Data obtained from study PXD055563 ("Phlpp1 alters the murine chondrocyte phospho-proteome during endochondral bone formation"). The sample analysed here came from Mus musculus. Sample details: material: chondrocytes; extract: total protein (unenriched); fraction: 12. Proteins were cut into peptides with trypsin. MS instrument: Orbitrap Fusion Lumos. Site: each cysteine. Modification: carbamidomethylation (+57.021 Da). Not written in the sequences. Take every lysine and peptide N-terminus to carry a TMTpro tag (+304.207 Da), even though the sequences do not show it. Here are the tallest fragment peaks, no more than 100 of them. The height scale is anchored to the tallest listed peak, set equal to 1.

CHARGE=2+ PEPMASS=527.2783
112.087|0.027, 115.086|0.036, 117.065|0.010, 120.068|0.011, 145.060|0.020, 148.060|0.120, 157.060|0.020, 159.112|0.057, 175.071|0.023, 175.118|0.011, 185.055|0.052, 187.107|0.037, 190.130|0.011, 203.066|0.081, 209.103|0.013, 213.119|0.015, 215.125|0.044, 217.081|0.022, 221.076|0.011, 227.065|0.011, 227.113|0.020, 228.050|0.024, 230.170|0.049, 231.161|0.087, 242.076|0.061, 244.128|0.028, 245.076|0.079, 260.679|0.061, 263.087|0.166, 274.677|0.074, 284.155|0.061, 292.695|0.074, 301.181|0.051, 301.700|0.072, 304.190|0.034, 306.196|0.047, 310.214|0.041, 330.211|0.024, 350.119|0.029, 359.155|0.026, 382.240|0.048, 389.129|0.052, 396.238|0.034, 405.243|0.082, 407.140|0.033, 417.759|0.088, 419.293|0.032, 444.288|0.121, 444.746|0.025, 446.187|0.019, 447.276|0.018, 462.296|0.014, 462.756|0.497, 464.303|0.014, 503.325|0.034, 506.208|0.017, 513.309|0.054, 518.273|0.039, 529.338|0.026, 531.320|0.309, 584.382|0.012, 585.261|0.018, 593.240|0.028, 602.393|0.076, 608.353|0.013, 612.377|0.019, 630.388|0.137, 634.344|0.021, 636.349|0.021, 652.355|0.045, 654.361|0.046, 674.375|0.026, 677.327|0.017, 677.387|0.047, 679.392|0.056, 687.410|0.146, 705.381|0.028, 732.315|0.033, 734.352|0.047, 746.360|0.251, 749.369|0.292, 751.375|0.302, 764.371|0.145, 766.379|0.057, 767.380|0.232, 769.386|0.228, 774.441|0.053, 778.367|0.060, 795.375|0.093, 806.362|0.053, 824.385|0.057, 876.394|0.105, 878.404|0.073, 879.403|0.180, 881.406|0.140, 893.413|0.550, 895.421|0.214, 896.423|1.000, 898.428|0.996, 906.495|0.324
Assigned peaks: 112.09: immonium R-NH3, 148.06: y(1), 245.08: y(2)-H2O, 263.09: y(2), 350.12: y(3), 389.13: y(4)-H2O, 396.24: b(5)^2+, 407.14: y(4), 444.75: b(6)-H2O^2+, 506.21: y(5), 518.27: precursor-H2O^2+, 531.32: b(2)-NH3, 593.24: y(6), 630.39: b(3)-NH3, 687.41: b(4)-NH3, 774.44: b(5)-NH3, 906.50: b(6)
Best match: RSVGSDE
Est. probability: 99%
PTMs: only the fixed ones
Elemental formula: C36[13C]7H73N11[15N]2O17
Calculated mass: 1052.5423 Da
Protein match: Translocon-associated protein subunit alpha (Ssr1, Q9CY50)
Observed mass: 1052.542 Da
Stretches of unproven order: none